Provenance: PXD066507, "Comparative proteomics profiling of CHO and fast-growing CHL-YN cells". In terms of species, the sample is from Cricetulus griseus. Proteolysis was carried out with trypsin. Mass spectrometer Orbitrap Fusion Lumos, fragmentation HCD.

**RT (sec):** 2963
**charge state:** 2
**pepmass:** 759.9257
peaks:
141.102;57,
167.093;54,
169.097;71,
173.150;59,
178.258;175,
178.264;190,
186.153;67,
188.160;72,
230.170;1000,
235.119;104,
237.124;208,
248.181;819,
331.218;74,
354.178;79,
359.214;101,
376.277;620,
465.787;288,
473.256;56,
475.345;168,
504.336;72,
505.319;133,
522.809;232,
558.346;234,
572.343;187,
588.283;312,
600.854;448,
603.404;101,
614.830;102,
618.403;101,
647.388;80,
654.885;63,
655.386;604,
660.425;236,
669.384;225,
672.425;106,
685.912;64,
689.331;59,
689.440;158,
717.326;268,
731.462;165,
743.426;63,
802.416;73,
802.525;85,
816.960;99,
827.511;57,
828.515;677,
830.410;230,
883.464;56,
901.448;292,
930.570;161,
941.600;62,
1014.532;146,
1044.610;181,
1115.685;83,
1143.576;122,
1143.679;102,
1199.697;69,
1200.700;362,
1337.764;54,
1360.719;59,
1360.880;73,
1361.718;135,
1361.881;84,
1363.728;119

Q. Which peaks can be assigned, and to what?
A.
230.170,whole tag
331.218,a1
359.214,b1
376.277,y1
473.256,b2
505.319,y2
588.283,b3
618.403,y3
689.331,a4
689.440,y4
717.326,b4
802.416,a5
802.525,y5
830.410,b5
901.448,b6
1014.532,b7
1143.576,b8

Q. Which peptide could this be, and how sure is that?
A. [TMT6plex]-ENDELALEK[TMT6plex]
P(correct): 99%

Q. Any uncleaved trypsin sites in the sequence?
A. Zero missed sites.

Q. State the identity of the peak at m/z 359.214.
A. Assignment for m/z 359.214: b1, i.e. the first residue (E), charge 1+.

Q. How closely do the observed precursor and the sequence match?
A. Calculation gives m/z 759.9244, hence an error of +1.7 ppm.